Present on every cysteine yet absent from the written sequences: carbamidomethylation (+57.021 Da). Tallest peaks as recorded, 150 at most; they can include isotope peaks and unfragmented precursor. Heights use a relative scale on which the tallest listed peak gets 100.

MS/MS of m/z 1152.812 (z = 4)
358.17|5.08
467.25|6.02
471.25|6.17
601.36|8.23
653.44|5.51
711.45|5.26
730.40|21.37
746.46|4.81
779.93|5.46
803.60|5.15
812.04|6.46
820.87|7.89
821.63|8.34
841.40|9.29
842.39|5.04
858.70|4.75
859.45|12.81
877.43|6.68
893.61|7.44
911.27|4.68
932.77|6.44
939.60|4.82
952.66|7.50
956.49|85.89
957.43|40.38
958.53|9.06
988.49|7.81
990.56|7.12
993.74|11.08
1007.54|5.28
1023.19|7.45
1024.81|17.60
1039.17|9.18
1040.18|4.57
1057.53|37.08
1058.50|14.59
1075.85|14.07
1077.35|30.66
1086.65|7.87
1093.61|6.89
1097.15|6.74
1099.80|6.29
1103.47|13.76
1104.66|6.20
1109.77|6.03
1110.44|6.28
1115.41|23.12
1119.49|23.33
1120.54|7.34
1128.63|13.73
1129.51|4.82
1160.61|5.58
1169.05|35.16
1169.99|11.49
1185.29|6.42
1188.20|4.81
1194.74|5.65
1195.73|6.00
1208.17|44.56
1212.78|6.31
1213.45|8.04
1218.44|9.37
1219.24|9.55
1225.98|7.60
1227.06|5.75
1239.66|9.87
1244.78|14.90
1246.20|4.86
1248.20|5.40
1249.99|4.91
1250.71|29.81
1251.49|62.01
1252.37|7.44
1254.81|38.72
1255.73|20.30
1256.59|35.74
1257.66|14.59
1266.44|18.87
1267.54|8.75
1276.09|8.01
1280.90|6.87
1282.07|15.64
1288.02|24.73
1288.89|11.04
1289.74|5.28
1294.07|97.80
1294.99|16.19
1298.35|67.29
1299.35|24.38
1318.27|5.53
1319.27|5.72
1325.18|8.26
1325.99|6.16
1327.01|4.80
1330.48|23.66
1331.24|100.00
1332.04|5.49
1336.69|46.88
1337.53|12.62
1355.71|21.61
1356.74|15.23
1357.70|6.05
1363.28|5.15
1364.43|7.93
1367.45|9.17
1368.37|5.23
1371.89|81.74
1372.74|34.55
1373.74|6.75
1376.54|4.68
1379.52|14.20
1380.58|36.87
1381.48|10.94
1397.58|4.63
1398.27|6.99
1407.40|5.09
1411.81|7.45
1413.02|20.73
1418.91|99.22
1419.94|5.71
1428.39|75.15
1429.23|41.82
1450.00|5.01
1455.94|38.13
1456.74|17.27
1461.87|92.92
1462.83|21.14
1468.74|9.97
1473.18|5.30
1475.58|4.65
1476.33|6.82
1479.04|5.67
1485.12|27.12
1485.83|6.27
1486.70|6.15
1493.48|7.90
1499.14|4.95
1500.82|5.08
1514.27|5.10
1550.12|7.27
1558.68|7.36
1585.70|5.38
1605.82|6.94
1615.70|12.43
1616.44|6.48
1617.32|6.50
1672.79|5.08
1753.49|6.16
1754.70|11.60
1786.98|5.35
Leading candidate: ILEDMQEEDYLNFILFSGDVSTWKEHLVQATPENLQEAR, almost certain, 99%
Chemical formula: C205H311N51O68S
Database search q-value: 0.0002
Protein's organism: Homo sapiens
Residues whose order the peaks leave open: I1-D4, Q6-E8, N12-F13, G18-D19, T22-E25, P32-R39
Peak annotations: b4 (471.25); y6 or b6 (730.40); b7-18 or y7-18 (841.40); y7 or b7 (859.45); y8 (956.49); y8 M+1 (957.43); b8 (988.49); y9 (1057.53); y9 M+1 (1058.50); y18^2+ (1075.85); y28^3+ (1077.35); b9 (1103.47); b9 M+1 (1104.66); y19^2+ (1119.49); y10 (1128.63); y10 M+1 (1129.51); y20^2+ (1169.05); b31^3+ (1218.44); y11-17 (1239.66); b32^3+ or y32^3+ (1250.71); y22^2+ (1254.81); y11 (1256.59); y11 M+1 (1257.66); b10 (1266.44); b10 M+1 (1267.54); y33^3+ or b33^3+ (1294.07); y23^2+ (1298.35); y34^3+ (1336.69); y12 (1355.71); y12 M+1 (1356.74); y24^2+ (1371.89); b11 (1379.52); y25^2+ (1428.39); y13 (1468.74); y26^2+ (1485.12); y14 (1605.82); y28^2+ (1615.70); y30^2+ (1753.49)

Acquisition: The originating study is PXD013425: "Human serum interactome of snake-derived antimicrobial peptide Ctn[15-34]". Derived from Homo sapiens. The proteins had been digested by trypsin. MS instrument: LTQ Orbitrap Velos | fragmentation: CID. The fragment scans are low resolution (about ±0.5 m/z).